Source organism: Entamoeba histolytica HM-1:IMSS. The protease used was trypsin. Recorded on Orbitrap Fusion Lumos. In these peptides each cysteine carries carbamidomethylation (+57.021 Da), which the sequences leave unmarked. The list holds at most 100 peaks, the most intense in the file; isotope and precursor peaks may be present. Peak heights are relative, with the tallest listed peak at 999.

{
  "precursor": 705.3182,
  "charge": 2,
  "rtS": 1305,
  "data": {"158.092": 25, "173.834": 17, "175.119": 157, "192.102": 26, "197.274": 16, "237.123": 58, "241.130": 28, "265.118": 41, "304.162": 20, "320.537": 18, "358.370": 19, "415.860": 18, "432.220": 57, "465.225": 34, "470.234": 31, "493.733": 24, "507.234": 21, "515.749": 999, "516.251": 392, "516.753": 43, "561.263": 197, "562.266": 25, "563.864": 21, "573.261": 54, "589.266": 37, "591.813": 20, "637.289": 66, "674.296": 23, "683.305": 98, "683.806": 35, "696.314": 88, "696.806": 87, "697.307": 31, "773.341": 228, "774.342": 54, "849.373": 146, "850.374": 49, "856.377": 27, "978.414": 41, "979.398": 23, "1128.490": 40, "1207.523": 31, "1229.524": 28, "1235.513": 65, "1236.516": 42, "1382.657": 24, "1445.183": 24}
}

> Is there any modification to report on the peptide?
No, none.

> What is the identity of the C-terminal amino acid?
Arginine, i.e. R.

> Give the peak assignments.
[(175.119, "y1"), (304.162, "y2"), (432.220, "y3"), (561.263, "y4"), (773.341, "y6"), (465.225, "y7^2"), (515.749, "y8^2"), (573.261, "y9^2"), (265.118, "b2"), (637.289, "b5"), (849.373, "b7"), (978.414, "b8"), (1235.513, "b10"), (158.092, "y1-NH3"), (507.234, "y8-NH3^2"), (1128.490, "y9-NH3"), (237.123, "a2"), (1207.523, "a10"), (696.314, "p-H2O^2"), (696.806, "p-NH3^2"), (470.234, "DTRP internal"), (516.251, "y8^2 isotope"), (516.753, "y8^2 2nd isotope"), (562.266, "y4 isotope"), (697.307, "p-NH3^2 isotope"), (774.342, "y6 isotope"), (850.374, "b7 isotope"), (1236.516, "b10 isotope")]

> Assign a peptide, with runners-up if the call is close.
YTDTRPDEQER
Estimated confidence: near certain

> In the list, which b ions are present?
b2, b5, b7, b8 and b10.

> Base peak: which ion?
That's y8^2 at m/z 515.749, in other words the last 8 residues (TRPDEQER), charge 2+.